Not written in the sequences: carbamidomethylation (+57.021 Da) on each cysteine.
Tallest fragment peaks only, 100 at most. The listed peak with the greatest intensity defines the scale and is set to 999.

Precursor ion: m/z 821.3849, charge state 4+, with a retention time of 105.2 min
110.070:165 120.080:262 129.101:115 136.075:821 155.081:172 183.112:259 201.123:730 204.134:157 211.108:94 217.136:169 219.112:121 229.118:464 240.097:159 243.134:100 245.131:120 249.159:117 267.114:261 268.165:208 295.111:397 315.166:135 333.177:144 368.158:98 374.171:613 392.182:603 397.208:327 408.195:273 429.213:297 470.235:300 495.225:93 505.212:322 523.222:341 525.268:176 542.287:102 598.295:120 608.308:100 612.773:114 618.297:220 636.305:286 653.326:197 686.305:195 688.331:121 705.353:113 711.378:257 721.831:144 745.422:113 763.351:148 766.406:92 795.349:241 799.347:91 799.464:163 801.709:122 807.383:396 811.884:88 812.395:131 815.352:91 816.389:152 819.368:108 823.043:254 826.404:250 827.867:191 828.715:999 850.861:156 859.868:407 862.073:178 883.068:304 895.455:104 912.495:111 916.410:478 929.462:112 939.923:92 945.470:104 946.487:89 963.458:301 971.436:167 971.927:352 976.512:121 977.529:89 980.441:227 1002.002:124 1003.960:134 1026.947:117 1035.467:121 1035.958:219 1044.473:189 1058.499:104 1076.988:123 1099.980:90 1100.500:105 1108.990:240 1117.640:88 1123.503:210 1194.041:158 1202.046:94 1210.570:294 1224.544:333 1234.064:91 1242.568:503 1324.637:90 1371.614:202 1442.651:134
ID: EVYMIYPGLEQQLEM(+15.99)AFTCHDLQHEGK
Conf.: 90%
Other contenders: -
Formula: C144H216N36O46S3 | Error: +8.3 ppm | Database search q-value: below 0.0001 | Organism: Toxoplasma gondii
Fragment matches: 110.070 immonium H | 120.080 immonium F | 129.101 y1-18 | 136.075 immonium Y | 155.081 internal-PG | 201.123 a2 | 204.134 y2 | 211.108 b2-18 | 217.136 internal-MI-28 | 219.112 internal-AF | 229.118 b2 | 243.134 internal-LE | 245.131 internal-MI | 268.165 internal-PGL | 295.111 internal-YM | 315.166 y3-18 | 333.177 y3 | 374.171 b3-18 | 392.182 b3 | 397.208 internal-PGLE | 408.195 internal-YMI | 470.235 y4 | 495.225 a4 | 505.212 b4-18 | 523.222 b4 | 525.268 internal-PGLEQ | 598.295 y5 | 608.308 a5 | 612.773 y10^2+ | 618.297 b5-18 | 636.305 b5 | 653.326 internal-PGLEQQ | 686.305 y11^2+ | 711.378 y6 | 721.831 y12^2+ | 763.351 y13-64^2+ | 795.349 y13^2+ | 826.404 y7 | 827.867 y14-64^2+ | 828.715 y21^3+ | 850.861 y14-18^2+ | 859.868 y14^2+ | 883.068 y22^3+ | 916.410 y15^2+ | 963.458 y8 | 971.436 y16-18^2+ | 971.927 y16-17^2+ | 980.441 y16^2+ | 1035.467 y17-18^2+ | 1035.958 y17-17^2+ | 1044.473 y17^2+ | 1076.988 y18-64^2+ | 1099.980 y18-18^2+ | 1108.990 y18^2+ | 1123.503 y9 | 1194.041 y20^2+ | 1210.570 y21-64^2+ | 1224.544 y10 | 1234.064 y21-17^2+ | 1242.568 y21^2+ | 1371.614 y11 | 1442.651 y12

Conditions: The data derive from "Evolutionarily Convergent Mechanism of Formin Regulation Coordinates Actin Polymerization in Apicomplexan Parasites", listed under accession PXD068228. organism=Toxoplasma gondii ME49. The sample: strain: ME49; extract: in-gel tryptic digest. Peptides were generated by digestion with trypsin. The peptides were measured on Orbitrap Eclipse.